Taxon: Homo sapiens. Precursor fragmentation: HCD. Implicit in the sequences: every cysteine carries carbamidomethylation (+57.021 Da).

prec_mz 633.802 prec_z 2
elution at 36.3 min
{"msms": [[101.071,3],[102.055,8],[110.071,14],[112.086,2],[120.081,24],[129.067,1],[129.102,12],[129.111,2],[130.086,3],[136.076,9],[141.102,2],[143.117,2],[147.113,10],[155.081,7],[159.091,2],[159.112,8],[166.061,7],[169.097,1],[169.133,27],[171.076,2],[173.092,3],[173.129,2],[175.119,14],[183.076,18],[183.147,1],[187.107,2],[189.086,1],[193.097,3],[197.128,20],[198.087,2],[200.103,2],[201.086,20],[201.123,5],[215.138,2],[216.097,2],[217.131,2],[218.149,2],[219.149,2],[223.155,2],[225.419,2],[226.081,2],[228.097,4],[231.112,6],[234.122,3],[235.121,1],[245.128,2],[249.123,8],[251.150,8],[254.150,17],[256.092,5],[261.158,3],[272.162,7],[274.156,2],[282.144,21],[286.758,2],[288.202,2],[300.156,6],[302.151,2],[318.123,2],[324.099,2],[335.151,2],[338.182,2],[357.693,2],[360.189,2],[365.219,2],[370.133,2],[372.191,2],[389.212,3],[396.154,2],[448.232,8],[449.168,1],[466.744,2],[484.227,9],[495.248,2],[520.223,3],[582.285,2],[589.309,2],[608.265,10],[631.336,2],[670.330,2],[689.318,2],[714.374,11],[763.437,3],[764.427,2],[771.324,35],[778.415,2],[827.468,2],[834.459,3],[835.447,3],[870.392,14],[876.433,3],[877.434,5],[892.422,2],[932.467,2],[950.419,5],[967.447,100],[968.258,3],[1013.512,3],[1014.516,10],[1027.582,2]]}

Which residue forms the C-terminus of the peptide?
Arginine (R)

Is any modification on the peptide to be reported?
Yes. Reportable: acetylation on the N-terminus.

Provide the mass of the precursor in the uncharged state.
1265.589 Da = 2 × (m/z − 1.00728).

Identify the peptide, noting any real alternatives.
[Acetyl]-ASVPVYCLCR
ID confidence: confident

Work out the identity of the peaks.
imm R-17 = 112.086 | imm Y = 136.076 | int. SV-28 = 159.112 | int. SV-18 = 169.097 | int. VP-28 = 169.133 | a2 = 173.092 | y1 = 175.119 | b2-18 = 183.076 | int. SV = 187.107 | int. VP = 197.128 | b2 = 201.086 | a3 = 272.162 | b3-18 = 282.144 | b3 = 300.156 | y2-17 = 318.123 | int. YC = 324.099 | y2 = 335.151 | int. PVY = 360.189 | y3 = 448.232 | y7^2 = 484.227 | int. PVYC = 520.223 | y4 = 608.265 | y5 = 771.324 | y6 = 870.392 | b8 = 932.467 | y7-17 = 950.419 | y7 = 967.447

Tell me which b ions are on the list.
b2, b3 and b8.

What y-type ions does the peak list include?
y1, y2, y3, y4, y5, y6 and y7.